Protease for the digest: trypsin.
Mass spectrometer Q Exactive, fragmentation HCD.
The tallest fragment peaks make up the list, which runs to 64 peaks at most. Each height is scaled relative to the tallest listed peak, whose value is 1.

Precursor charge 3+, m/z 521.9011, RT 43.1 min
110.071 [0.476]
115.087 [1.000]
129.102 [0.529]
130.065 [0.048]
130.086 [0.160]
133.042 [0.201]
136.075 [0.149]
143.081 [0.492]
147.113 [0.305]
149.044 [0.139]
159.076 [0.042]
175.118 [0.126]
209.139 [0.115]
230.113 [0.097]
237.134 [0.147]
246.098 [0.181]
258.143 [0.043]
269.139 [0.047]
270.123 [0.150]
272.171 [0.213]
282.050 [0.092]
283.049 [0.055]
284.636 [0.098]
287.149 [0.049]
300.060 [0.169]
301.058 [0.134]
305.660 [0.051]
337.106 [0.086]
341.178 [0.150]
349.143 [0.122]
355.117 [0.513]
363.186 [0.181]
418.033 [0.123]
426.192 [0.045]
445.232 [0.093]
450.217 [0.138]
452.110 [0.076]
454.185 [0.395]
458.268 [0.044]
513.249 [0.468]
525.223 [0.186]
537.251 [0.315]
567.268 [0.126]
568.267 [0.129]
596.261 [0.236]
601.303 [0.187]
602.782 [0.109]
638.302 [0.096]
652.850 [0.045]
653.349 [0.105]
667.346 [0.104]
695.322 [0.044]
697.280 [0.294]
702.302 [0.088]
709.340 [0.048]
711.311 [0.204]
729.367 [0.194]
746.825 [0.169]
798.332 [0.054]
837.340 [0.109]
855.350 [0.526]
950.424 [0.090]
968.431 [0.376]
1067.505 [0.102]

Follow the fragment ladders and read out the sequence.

A precursor at m/z 521.9011 with charge 3+ means a neutral mass of 1562.681 Da.

y series read C-terminus first; origin at water plus a proton (19.018):
y1 147.113: +128.095 = K
y3 363.186: +216.073 = a gap that may be D + T, or E + S (this step gives no order)
y4 450.217: +87.031 = S
y5 537.251: +87.034 = S
y6 697.280: +160.029 = C(+57.02)
y7 798.332: +101.052 = T
y8 855.350: +57.018 = G
y9 968.431: +113.081 = L/I
y10 1067.505: +99.074 = V
The last y ion falls 496.18 short of MH+, which corresponds to an unread stretch

b ladder (N-terminus first), start = proton (1.007):
b2 143.081: +142.074 = a mass that would fit A + A
b? 596.261: +453.180 = an unread stretch
b? 709.340: +113.079 = L/I

b 143.081 plus y 1067.505 differs from the neutral mass plus two protons by 354.11 = an unread stretch

These steps get as far as (142.074 Da)(354.11 Da)VLGTC(cam)SS(216.073 Da)K, leaving the gaps open. Each L may be isoleucine.

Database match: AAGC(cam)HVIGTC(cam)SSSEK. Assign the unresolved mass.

142.074 = AA (calculated 142.074)
354.11 = GC(cam)H (calculated 354.111)
216.073 = SE (calculated 216.075)
The peptide's calculated mass is 1562.682 Da.

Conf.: near certain, 99%
Interpreted peaks:
imm(H): 110.071
a2: 115.087
y1-18: 129.102
y1-17: 130.086
imm(C(cam)): 133.042
b2: 143.081
y1: 147.113
int(GT): 159.076
int(HV-28): 209.139
int(HV): 237.134
y2-18: 258.143
y6(2+): 349.143
int(GC(cam)H): 355.117
y3: 363.186
y4: 450.217
int(GC(cam)HV): 454.185
y5: 537.251
a6: 568.267
b6: 596.261
y11(2+): 602.782
y6: 697.280
y13-18(2+): 702.302
b7: 709.340
y13(2+): 711.311
y14(2+): 746.825
y7: 798.332
y8-18: 837.340
y8: 855.350
y9-18: 950.424
y9: 968.431
y10: 1067.505